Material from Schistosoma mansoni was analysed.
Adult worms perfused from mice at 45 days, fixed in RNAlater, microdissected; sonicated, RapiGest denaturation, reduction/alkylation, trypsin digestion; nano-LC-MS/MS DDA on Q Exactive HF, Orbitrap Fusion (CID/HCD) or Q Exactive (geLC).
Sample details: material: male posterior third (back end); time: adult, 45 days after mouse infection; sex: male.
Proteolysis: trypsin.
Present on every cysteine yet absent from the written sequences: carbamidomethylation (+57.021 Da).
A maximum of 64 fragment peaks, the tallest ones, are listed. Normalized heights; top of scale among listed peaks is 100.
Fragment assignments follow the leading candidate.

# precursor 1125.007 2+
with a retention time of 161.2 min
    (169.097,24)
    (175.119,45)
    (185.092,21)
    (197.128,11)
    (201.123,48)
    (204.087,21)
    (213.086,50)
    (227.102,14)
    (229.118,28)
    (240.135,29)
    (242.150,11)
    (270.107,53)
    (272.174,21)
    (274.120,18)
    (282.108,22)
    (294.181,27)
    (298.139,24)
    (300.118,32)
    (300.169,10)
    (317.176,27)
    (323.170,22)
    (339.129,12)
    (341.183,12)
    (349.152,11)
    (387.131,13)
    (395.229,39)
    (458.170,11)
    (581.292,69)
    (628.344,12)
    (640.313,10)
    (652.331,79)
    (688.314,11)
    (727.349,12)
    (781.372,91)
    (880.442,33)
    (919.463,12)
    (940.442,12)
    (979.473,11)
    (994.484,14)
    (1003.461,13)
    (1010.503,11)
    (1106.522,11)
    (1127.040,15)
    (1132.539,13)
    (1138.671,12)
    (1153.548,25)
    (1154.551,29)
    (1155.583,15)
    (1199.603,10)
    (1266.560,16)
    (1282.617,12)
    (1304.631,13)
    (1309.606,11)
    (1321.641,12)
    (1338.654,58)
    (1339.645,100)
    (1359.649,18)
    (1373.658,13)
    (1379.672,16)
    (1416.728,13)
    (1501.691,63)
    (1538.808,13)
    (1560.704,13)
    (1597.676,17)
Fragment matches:
294.181 y_2
395.229 y_3
581.292 y_5
652.331 y_6
781.372 y_7
880.442 y_8
1153.548 y_10
1501.691 y_13
229.118 b_2
1597.676 b_14
201.123 a_2
270.107 int GPD
282.108 int PDS-H2O
300.118 int PDS
349.152 int YGQ
1154.551 y_10 13C
Matches: {"DLGPDSYYGQCLVEAGETFK": 0.99}
Calculated monoisotopic mass: 2247.9994 Da | Matched intensity: 43% | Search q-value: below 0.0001 | Precursor neutral mass: 2247.999 Da